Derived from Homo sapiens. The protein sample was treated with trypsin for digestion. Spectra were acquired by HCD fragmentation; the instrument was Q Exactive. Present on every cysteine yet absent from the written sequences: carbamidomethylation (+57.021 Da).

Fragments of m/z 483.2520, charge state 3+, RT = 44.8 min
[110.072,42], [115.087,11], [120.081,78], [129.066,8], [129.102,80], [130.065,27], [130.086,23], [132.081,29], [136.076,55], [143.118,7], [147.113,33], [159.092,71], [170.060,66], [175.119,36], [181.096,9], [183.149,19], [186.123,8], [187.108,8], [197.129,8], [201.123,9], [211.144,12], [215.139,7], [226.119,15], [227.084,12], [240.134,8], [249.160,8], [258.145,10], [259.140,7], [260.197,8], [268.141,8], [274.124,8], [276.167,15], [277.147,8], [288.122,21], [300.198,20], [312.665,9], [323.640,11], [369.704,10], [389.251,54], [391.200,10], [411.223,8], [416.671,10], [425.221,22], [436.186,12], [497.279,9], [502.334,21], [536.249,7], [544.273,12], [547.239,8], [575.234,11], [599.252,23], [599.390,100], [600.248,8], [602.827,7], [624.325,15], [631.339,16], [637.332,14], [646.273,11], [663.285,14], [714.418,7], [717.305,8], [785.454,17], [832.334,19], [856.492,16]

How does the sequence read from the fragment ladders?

The neutral mass is 1446.734 Da for the 3+ precursor at m/z 483.2520.

y series, read from the C-terminus, beginning at water plus a proton (19.018):
y1 175.119: +156.101 = R
y2 276.167: +101.048 = T
y3 389.251: +113.084 = L/I
y4 502.334: +113.083 = L/I
y5 599.390: +97.056 = P
y6 714.418: +115.028 = D
y7 785.454: +71.036 = A
y8 856.492: +71.038 = A
From the last y ion up to MH+: 591.25 = an unassigned stretch

Partial sequence: {591.25}AADPLLTR. Any L could be I.

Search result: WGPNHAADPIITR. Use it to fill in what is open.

The gap of 591.25 is WGPNH, calculated 591.255.
The peptide's calculated mass is 1446.737 Da.

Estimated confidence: very high
Fragment annotation: 175.119 -> y1 | 276.167 -> y2 | 389.251 -> y3 | 502.334 -> y4 | 599.390 -> y5 | 300.198 -> y5 2+ | 714.418 -> y6 | 785.454 -> y7 | 856.492 -> y8 | 497.279 -> y9 2+ | 602.827 -> y11 2+ | 631.339 -> y12 2+ | 259.140 -> y2-NH3 | 186.123 -> y3-H2O 2+ | 575.234 -> b5-NH3 | 288.122 -> b5-NH3 2+ | 646.273 -> b6-NH3 | 323.640 -> b6-NH3 2+ | 717.305 -> b7-NH3 | 832.334 -> b8-NH3 | 416.671 -> b8-NH3 2+ | 183.149 -> int PI-CO | 197.129 -> int IT-H2O | 211.144 -> int PI | 215.139 -> int IT | 110.072 -> Imm-H | 159.092 -> Imm-W